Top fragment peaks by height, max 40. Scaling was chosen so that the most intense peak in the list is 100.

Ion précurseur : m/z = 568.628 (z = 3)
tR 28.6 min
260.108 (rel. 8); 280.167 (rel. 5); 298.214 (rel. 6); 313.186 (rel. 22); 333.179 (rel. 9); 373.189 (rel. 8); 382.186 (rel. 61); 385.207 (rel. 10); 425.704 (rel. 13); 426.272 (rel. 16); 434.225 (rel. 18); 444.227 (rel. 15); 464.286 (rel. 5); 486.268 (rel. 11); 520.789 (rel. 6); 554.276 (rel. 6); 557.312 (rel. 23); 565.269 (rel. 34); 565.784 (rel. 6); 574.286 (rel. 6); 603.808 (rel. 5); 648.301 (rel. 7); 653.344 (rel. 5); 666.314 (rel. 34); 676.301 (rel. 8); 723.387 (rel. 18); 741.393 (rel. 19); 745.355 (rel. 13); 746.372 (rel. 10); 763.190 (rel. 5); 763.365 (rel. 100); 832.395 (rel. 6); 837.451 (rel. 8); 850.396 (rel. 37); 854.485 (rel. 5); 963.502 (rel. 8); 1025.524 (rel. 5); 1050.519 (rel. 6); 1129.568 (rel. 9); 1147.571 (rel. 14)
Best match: IAIQMPSLSPTMTEGK (99%)
Molecular formula: C73H126N18O24S2
Backbone bonds with an ion: 11 of 15
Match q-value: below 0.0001
Stretches of unproven order: I1-I3, E14-K16
Assigned peaks: {"y3+": 333.18, "y4+": 434.23, "y5+": 565.27, "y6+": 666.31, "y7+": 763.37, "y7++": 382.19, "y8+": 850.40, "y8++": 425.70, "y10+": 1050.52, "y11+": 1147.57, "y11++": 574.29, "b3+": 298.21, "b4+": 426.27, "b5+": 557.31, "b7+": 741.39, "b8+": 854.49, "y6-H2O+": 648.30, "y7-H2O+": 745.36, "y8-H2O+": 832.40, "y11-H2O+": 1129.57, "y11-NH3++": 565.78, "b7-H2O+": 723.39, "b8-NH3+": 837.45, "internal-QM": 260.11, "internal-AIQ": 313.19, "internal-IQM": 373.19, "internal-PSLS": 385.21, "internal-AIQM": 444.23}

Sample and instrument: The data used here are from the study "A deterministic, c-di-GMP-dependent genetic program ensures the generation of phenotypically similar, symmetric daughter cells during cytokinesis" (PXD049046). Source organism: Myxococcus xanthus. Sample details: material: cells; treatment: biotin 100 µM and cephalexin 35 µg/ml; time: 4 h; medium: 1% CTT liquid medium; extract: streptavidin enrichment of biotinylated proteins, on-bead tryptic digest. Proteins were subjected to digestion with trypsin. Instrument used: Orbitrap Exploris 480. Fragmentation used: HCD.